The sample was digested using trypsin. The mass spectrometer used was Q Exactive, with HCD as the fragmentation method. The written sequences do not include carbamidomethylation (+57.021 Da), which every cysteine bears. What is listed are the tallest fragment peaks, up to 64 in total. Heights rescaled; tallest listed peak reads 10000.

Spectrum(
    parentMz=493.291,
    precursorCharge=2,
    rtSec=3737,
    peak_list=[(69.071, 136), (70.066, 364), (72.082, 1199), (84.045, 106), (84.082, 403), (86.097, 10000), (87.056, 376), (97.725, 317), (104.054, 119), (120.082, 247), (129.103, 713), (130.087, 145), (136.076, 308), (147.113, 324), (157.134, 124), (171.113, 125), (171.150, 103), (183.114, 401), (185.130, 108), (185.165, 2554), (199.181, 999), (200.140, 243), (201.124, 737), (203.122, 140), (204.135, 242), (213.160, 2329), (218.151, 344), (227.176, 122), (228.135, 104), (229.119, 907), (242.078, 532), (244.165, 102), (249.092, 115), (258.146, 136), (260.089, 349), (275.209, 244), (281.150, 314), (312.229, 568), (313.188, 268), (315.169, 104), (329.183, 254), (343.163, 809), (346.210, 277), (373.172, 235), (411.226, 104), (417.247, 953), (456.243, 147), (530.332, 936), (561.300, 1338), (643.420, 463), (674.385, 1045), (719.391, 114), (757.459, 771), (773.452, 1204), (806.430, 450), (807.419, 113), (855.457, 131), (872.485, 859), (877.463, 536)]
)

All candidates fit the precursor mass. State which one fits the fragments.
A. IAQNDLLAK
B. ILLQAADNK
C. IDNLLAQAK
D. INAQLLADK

The peptide is IDNLLAQAK (C).

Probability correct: 99%
Peaks accounted for: 84.05 immonium Q-NH3 | 84.08 immonium K-NH3 | 86.10 immonium L/I | 87.06 immonium N | 129.10 y1-H2O | 130.09 y1-NH3 | 147.11 y1 | 157.13 internal LA-CO | 185.13 internal LA | 199.18 internal LL-CO | 200.14 y2-H2O | 201.12 a2 | 218.15 y2 | 227.18 internal LL | 228.14 internal NL | 229.12 b2 | 313.19 internal LAQ | 315.17 a3 | 329.18 y3-NH3 | 343.16 b3 | 346.21 y3 | 417.25 y4 | 456.24 b4 | 530.33 y5 | 643.42 y6 | 757.46 y7 | 855.46 y8-NH3 | 872.49 y8